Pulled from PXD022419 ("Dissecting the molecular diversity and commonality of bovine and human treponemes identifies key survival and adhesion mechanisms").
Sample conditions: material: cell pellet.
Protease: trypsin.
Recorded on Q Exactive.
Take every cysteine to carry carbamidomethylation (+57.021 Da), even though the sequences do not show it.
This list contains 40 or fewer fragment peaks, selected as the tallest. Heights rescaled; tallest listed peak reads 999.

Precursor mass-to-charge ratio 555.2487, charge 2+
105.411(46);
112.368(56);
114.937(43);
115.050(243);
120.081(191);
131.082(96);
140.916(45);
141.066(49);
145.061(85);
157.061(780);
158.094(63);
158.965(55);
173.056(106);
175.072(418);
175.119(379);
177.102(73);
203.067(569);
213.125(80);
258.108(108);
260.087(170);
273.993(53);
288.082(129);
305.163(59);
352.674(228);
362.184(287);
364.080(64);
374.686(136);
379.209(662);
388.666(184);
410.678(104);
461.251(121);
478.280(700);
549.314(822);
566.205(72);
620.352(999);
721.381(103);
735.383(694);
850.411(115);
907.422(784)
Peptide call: SDGDDAAVGFR, probability 99%
Modifications: none
Elemental formula: C45H68N14O19
Monoisotopic mass: 1108.4785 Da
Precursor error: +3.9 ppm
Matched intensity: 75%
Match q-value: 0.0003
Source protein: Sulfatase-modifying factor enzyme-like domain-containing protein (HMPREF9195_00570, A0AA87TFT5)
Location: 641-651
Observed mass: 1108.483 Da
Order taken from the database: S1-D2, G9-F10
Ion assignments: 620.352 [y6], 549.314 [y5], 907.422 [y9], 478.280 [y4], 735.383 [y7], 379.209 [y3], 203.067 [b2], 175.072 [a2], 175.119 [y1], 362.184 [y3-NH3], 120.081 [imm. F], 260.087 [b3], 288.082 [int. DGD], 461.251 [y4-NH3], 850.411 [y8], 258.108 [int. DAA], 173.056 [int. DG], 145.061 [int. DG-CO], 158.094 [y1-NH3], 305.163 [y2-NH3]